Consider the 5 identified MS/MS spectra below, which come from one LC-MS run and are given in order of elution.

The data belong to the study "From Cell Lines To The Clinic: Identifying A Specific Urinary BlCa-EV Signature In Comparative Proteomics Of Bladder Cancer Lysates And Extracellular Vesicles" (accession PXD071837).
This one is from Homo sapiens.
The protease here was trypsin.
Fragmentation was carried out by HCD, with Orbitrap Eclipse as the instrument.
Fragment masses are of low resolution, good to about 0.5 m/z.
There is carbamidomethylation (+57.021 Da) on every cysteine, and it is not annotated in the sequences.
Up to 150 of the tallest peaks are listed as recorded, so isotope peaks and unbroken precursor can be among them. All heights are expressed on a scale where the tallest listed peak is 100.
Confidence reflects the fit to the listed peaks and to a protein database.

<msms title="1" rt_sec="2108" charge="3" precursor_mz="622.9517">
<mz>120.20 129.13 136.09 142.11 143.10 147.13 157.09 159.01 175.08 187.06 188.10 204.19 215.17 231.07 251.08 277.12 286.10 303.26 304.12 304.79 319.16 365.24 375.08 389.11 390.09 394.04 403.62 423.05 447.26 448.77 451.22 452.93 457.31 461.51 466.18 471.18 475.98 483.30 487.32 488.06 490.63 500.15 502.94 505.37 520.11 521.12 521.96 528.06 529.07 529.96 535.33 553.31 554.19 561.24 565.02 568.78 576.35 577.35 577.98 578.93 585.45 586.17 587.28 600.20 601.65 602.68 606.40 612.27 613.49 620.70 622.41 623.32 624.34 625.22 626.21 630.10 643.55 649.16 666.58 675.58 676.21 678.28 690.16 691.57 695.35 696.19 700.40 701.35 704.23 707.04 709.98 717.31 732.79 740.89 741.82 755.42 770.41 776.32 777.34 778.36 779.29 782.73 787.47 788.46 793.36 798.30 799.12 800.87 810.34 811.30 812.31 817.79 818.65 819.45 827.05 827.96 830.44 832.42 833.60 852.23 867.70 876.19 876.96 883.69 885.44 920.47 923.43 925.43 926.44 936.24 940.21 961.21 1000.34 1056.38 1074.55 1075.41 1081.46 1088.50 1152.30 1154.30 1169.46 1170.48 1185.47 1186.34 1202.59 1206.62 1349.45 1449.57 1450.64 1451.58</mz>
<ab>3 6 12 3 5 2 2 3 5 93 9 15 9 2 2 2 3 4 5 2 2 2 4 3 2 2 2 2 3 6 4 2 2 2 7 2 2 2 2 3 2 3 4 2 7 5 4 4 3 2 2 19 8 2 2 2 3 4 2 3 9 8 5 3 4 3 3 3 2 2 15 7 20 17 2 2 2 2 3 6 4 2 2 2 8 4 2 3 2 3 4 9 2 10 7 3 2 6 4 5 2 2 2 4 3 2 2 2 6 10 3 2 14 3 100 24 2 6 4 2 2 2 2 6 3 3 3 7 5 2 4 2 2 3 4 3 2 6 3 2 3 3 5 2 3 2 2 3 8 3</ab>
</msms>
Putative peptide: TIGDMFQNQDRNQDGK - almost certain
Molecular formula: C75H119N25O29S | Theoretical neutral mass: 1865.8326 Da | Mass error: +0.3 ppm | Intensity explained: 32% | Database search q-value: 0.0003 | Taxon: Homo sapiens | Residues the ladder does not order: T1-I2, G3-D4, M5-F6, N8-D10, Q13-D14
Fragment assignments: 827.05 y14++, 187.06 a2+, 204.19 y2+, 740.89 y12++, 215.17 b2+, 717.31 y6+, 1074.55 y9+, 1075.41 y9+ 13C, 120.20 imm F, 793.36 b7+, 1202.59 y10+, 447.26 y4+, 147.13 y1+, 561.24 y5+

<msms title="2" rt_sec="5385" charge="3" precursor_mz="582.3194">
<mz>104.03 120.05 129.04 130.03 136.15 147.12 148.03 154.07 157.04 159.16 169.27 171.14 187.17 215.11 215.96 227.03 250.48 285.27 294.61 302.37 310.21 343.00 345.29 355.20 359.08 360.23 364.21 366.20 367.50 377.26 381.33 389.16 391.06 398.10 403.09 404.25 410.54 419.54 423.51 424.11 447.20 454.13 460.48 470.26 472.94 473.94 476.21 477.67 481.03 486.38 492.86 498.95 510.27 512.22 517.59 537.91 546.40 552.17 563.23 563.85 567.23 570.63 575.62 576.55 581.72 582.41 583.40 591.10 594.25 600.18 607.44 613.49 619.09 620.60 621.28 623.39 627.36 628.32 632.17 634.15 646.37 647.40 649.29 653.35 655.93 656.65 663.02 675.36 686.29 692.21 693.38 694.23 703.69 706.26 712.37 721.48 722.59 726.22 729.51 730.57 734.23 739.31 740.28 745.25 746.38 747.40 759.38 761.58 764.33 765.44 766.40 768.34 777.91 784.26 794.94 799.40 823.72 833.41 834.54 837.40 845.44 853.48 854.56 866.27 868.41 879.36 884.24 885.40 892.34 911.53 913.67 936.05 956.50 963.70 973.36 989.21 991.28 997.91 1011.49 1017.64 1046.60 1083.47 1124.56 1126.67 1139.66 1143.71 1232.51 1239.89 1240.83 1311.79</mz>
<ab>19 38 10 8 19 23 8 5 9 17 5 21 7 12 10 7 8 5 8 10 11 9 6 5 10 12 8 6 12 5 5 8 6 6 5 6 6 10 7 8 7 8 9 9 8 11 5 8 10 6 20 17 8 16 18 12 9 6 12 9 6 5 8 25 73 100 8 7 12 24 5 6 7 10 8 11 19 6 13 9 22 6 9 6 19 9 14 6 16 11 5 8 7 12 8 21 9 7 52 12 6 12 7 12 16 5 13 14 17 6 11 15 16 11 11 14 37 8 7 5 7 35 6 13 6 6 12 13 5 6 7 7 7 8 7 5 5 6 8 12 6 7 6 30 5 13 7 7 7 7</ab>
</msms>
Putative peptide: VGMFALELQRPPASTK - almost certain
Molecular formula: C78H129N21O22S | Theoretical neutral mass: 1743.9342 Da | Mass error: +1.3 ppm | Intensity explained: 18% | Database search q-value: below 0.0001 | Taxon: Homo sapiens | Residues the ladder does not order: E7-R10, P11-T15
Fragment assignments: 729.51 y13++, 120.05 imm F, 823.72 y15++, 1126.67 y10+, 576.55 precursor-H2O+++, 600.18 y6+, 147.12 y1+, 104.03 imm M, 655.93 y12++, 794.94 y14++, 129.04 a2+ or y1-H2O+, 620.60 y11++, 157.04 b2+, 563.85 y10++

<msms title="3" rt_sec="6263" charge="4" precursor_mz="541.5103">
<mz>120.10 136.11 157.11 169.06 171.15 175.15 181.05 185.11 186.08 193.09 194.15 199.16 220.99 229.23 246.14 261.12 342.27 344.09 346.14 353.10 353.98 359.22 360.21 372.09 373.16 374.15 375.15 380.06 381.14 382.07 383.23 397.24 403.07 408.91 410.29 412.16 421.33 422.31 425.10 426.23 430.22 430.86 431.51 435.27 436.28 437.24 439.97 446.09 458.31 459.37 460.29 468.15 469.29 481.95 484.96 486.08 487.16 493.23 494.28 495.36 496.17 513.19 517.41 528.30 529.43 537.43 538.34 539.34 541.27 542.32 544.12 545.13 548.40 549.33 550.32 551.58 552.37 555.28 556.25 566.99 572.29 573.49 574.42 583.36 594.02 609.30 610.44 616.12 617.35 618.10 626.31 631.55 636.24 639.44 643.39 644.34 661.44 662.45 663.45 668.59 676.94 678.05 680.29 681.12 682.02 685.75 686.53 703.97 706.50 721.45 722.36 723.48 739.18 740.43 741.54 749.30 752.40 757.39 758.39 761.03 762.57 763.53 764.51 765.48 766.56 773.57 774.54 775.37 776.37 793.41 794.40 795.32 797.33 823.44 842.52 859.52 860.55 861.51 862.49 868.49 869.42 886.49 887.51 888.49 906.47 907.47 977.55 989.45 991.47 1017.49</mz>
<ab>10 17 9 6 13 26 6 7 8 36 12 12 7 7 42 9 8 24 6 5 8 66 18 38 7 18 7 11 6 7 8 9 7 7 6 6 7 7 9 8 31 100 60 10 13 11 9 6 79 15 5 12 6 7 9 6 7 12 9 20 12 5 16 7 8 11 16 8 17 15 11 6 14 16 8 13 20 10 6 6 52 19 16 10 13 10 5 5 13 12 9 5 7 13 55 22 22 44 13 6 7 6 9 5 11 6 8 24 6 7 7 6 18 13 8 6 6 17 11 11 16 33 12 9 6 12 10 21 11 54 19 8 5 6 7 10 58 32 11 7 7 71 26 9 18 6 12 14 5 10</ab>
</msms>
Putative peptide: DVELDFNNVAADSSLDSVPR - almost certain
Molecular formula: C91H143N25O36 | Theoretical neutral mass: 2162.0128 Da | Mass error: -0.3 ppm | Intensity explained: 21% | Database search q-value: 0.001 | Taxon: Homo sapiens | Residues the ladder does not order: D1-E3, L4-D5, F6-D12, S14-D16, S17-P19
Fragment assignments: 430.86 y8++, 458.31 y4+, 860.55 y8+, 643.39 b12-H2O++, 572.29 b5+, 861.51 y8+ 13C, 175.15 y1+, 344.09 b3+, 459.37 y4+ 13C, 773.57 y7+, 555.28 y5-H2O+ or b5-NH3+, 120.10 imm F, 157.11 y1-H2O+

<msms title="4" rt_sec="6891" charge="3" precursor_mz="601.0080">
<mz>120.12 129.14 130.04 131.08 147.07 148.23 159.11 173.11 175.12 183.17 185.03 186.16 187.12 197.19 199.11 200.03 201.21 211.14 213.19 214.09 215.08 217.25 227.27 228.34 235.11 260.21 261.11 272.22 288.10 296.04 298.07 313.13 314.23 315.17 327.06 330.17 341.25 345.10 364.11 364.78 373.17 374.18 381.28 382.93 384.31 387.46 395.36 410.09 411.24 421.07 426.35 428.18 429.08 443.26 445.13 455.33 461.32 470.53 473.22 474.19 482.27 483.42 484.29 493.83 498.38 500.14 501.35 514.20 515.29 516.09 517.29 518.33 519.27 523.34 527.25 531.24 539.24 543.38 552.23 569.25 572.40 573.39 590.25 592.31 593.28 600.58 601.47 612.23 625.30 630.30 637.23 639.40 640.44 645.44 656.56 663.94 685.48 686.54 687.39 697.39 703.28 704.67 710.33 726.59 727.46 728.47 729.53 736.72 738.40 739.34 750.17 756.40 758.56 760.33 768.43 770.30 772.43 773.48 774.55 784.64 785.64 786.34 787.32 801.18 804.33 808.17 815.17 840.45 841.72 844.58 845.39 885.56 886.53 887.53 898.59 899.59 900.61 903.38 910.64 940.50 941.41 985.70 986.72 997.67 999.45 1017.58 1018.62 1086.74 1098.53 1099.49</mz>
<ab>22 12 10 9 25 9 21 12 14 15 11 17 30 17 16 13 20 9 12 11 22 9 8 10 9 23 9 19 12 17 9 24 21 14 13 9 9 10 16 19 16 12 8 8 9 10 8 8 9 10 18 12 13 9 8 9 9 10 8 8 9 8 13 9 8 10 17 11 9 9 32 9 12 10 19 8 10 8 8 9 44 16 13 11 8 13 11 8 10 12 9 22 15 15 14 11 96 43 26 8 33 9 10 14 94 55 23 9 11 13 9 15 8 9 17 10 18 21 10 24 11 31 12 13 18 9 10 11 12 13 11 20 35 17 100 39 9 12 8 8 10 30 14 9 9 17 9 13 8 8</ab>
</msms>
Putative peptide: TGLSSEQTVNVLAQILK - almost certain
Molecular formula: C78H137N21O27 | Theoretical neutral mass: 1799.9993 Da | Mass error: +1.6 ppm | Intensity explained: 29% | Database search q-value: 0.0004 | Taxon: Homo sapiens | Residues the ladder does not order: T1-G2, S4-Q7
Fragment assignments: 898.59 y8+, 685.48 y6+, 572.40 y5+, 686.54 y6+ 13C, 899.59 y8+ 13C, 703.28 b7+, 786.34 b8-H2O+, 187.12 y3++, 147.07 y1+, 784.64 y7+, 260.21 y2+, 159.11 b2+, 272.22 b3+, 804.33 b8+, 1017.58 b10+, 501.35 y4+, 573.39 y5+ 13C, 129.14 y1-H2O+, 787.32 b8-H2O+ 13C, 428.18 b5-H2O+, 903.38 b9+, 785.64 y7+ 13C, 1018.62 b10+ 13C, 997.67 y9+

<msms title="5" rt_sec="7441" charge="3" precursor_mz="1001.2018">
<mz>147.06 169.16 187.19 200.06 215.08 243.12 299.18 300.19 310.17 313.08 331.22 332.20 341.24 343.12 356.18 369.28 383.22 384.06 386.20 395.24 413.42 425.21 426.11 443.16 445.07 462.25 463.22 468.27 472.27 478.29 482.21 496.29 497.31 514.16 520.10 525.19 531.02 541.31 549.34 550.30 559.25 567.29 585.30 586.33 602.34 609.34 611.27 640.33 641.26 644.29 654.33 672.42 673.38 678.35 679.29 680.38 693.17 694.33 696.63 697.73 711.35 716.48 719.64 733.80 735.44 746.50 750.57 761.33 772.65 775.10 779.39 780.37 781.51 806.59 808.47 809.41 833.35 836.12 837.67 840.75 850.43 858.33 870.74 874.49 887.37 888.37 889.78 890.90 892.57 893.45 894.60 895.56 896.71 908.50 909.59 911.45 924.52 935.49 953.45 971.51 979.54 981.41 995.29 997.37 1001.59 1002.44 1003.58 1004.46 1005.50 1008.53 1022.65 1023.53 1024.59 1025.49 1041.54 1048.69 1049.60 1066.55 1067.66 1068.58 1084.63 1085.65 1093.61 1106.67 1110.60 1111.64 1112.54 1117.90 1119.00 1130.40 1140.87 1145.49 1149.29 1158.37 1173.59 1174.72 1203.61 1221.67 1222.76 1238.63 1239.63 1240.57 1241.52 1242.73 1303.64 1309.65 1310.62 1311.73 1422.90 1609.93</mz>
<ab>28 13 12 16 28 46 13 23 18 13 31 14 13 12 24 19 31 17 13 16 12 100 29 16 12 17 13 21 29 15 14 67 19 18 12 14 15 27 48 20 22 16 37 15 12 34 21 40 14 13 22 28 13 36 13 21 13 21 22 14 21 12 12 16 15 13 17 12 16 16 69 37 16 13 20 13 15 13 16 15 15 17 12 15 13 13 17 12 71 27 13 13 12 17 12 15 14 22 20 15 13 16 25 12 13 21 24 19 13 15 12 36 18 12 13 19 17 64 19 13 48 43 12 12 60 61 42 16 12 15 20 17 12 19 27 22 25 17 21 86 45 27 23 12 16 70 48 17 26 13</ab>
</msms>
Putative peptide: EIISAASPTTIPVLDALAQSMITESMAIK - almost certain
Molecular formula: C131H225N31O44S2 | Theoretical neutral mass: 3000.5763 Da | Mass error: +2.4 ppm | Intensity explained: 40% | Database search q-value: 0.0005 | Taxon: Homo sapiens | Residues the ladder does not order: E1-I2, P8-T9, P12-L17, A27-I28
Fragment assignments: 425.21 b4-H2O+, 1238.63 y11+, 892.57 y8+, 1309.65 y12+, 779.39 y7+, 496.29 b5-H2O+, 1066.55 y20++, 1110.60 y10+, 1084.63 b11+, 549.34 y5+, 1310.62 y12+ 13C, 243.12 b2+, 1239.63 y11+ 13C, 585.30 b6+, 780.37 y7+ 13C, 678.35 y6+, 1023.53 y9+, 331.22 y3+, 426.11 b4-H2O+ 13C, 147.06 y1+, 672.42 b7+, 893.45 y8+ 13C, 356.18 b3+, 654.33 b7-H2O+, 550.30 y5+ 13C, 953.45 b10-H2O+, 497.31 b5-H2O+ 13C, 1024.59 y9+ 13C, 462.25 y4+, 567.29 b6-H2O+, 443.16 b4+, 874.49 y8-H2O+, 971.51 b10+, 586.33 b6+ 13C, 673.38 b7+ 13C, 679.29 y6+ 13C